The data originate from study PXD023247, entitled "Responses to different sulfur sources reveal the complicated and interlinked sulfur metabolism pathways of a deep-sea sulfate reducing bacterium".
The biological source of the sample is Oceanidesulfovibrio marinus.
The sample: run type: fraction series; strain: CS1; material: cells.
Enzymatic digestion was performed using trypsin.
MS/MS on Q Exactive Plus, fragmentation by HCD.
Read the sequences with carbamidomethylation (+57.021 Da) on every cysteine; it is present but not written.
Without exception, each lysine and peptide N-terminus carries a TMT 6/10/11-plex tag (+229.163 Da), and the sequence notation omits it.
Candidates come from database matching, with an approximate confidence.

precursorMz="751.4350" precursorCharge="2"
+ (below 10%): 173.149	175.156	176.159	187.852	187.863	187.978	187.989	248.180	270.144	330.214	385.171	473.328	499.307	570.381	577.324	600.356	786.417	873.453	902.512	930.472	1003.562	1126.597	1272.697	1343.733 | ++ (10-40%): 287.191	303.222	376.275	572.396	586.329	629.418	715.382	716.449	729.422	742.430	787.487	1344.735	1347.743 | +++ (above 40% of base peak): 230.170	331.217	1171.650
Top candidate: TPATDASGPVK, probability 0.99
Mods: only the fixed ones; Theoretical neutral mass: 1500.8554 Da; Error: +0.1 ppm; Intensity explained: 79%; Organism: Oceanidesulfovibrio marinus; Specificity: one end was not made by the enzyme
Marked peaks: whole tag 230.170, internal-PAT 270.144, a1 303.222, b1 331.217, y1 376.275, internal-PATD 385.171, b3 499.307, y3 572.396, y10-H2O^2 577.324, y10^2 586.329, b4 600.356, y4 629.418, b5 715.382, y5 716.449, prec-H2O^2 742.430, b6 786.417, y6 787.487, b7 873.453, y7 902.512, b8 930.472, y8 1003.562, b10 1126.597, y10 1171.650